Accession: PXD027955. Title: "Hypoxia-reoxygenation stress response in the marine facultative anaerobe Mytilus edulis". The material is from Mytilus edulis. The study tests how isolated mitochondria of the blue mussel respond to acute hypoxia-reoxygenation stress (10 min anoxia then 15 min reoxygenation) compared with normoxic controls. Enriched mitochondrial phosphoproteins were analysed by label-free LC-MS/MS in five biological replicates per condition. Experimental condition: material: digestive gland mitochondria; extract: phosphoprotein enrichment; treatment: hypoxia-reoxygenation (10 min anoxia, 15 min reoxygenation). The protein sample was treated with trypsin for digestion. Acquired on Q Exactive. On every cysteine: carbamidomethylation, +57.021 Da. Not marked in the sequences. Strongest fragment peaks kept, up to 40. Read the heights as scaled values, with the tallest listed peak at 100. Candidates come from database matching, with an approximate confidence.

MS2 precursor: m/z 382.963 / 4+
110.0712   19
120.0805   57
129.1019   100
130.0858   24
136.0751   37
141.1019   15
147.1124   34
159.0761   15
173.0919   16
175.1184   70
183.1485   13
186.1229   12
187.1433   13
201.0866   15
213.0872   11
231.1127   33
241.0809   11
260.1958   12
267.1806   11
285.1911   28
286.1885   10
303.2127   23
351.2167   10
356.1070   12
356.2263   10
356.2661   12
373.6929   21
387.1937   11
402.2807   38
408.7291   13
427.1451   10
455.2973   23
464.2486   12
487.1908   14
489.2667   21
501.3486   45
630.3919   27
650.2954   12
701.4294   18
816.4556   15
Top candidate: KGVVAEEDAEVVKR
Conf.: near certain
Modified residues: none | Monoisotopic mass: 1527.8257 Da
Matched peaks: {"y1": 175.1184, "y2": 303.2127, "y3": 402.2807, "y4": 501.3486, "y5": 630.3919, "y6": 701.4294, "y6 2+": 351.2167, "y7": 816.4556, "y7 2+": 408.7291, "b2": 186.1229, "b3": 285.1911, "b5": 455.2973, "y2-NH3": 286.1885, "y8-H2O 2+": 464.2486, "b3-H2O": 267.1806}